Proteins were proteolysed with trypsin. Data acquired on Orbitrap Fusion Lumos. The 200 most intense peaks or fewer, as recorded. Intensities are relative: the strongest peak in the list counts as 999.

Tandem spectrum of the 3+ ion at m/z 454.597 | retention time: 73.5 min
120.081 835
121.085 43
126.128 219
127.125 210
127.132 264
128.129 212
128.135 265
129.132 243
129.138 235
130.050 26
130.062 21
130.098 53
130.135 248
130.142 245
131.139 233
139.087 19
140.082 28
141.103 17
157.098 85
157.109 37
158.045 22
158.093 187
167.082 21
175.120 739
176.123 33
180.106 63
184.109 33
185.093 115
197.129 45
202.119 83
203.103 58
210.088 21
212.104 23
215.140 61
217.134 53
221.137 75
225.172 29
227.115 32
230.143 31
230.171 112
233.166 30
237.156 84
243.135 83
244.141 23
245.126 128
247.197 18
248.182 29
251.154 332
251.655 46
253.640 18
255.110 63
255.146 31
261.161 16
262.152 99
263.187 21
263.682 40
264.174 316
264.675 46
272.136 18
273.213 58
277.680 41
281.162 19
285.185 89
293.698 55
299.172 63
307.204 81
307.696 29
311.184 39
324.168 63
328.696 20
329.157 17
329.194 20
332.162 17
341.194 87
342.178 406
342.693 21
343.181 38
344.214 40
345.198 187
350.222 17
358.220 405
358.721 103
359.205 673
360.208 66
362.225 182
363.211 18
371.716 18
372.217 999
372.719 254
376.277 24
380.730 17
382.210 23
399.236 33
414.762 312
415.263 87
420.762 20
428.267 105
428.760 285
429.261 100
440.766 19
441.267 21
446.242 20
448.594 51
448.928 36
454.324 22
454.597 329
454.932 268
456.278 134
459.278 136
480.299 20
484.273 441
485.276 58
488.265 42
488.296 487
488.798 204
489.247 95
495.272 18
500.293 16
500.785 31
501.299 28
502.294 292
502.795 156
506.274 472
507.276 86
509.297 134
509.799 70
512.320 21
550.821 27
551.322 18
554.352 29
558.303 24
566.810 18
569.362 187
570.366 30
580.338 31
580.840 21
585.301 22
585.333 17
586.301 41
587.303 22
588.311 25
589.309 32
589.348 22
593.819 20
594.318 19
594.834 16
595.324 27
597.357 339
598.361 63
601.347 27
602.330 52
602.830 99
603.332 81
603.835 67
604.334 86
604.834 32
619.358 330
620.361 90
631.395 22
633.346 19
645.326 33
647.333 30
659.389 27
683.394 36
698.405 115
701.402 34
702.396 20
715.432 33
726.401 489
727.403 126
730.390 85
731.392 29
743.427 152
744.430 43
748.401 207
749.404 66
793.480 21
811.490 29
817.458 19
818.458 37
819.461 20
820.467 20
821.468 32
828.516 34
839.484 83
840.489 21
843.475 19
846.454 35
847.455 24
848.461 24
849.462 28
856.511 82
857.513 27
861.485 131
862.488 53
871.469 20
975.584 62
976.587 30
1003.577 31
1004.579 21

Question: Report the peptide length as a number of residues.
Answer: It has 9 residues.

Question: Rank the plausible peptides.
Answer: (tmt)-DRIEIFPSR
Reliability: 0.99
Other possibilities: none

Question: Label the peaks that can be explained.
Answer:
y1: 175.120
y2: 262.152
y3: 359.205
y3^2: 180.106
y4: 506.274
y4^2: 253.640
y5: 619.358
y6: 748.401
y7: 861.485
y8^2: 509.297
b1: 345.198
b2: 501.299
b2^2: 251.154
b3^2: 307.696
b4: 743.427
b4^2: 372.217
b5: 856.511
b5^2: 428.760
b6: 1003.577
b6^2: 502.294
b7^2: 550.821
y1-H2O: 157.109
y1-NH3: 158.093
y2-H2O: 244.141
y2-NH3: 245.126
y3-H2O: 341.194
y3-NH3: 342.178
y4-H2O: 488.265
y4-NH3: 489.247
y5-H2O: 601.347
y5-NH3: 602.330
y6-H2O: 730.390
y7-H2O: 843.475
y8-H2O^2: 500.293
y8-NH3^2: 500.785
b2-NH3: 484.273
b3-NH3: 597.357
b4-NH3: 726.401
b4-H2O^2: 363.211
b5-NH3: 839.484
b8-H2O^2: 585.333
a4: 715.432
a5: 828.516
a6: 975.584
precursor-H2O^3: 448.594
precursor^3: 454.597
int. PS-CO: 157.098
int. PS-H2O: 167.082
int. PS: 185.093
int. IE-CO: 215.140
int. IF-CO: 233.166
int. IE: 243.135
int. IF: 261.161
int. FPS: 332.162
int. RIE: 399.236
int. RIEI: 512.320
immonium F: 120.081
tag ion: 230.171
reporter: 126.128
reporter: 127.125
reporter: 127.132
reporter: 128.129
reporter: 128.135
reporter: 129.132
reporter: 129.138
reporter: 130.135
reporter: 130.142
reporter: 131.139
immonium F isotope: 121.085
y1 isotope: 176.123
b2^2 isotope: 251.655
y3-NH3 isotope: 343.181
y3 isotope: 360.208
b4^2 isotope: 372.719
b5^2 isotope: 429.261
precursor-H2O^3 isotope: 448.928
precursor^3 isotope: 454.932
b2-NH3 isotope: 485.276
b6^2 isotope: 502.795
y4 isotope: 507.276
y8^2 isotope: 509.799
b7^2 isotope: 551.322
b3-NH3 isotope: 598.361
y5 isotope: 620.361
b4-NH3 isotope: 727.403
y6-H2O isotope: 731.392
b4 isotope: 744.430
y6 isotope: 749.404
b5-NH3 isotope: 840.489
b5 isotope: 857.513
y7 isotope: 862.488
a6 isotope: 976.587
b6 isotope: 1004.579

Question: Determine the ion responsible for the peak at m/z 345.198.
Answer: m/z: 345.198 | Ion: b1 | Description: the first residue (D), charge 1+

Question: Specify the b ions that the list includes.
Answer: b1, b2, b3, b4, b5, b6 and b7.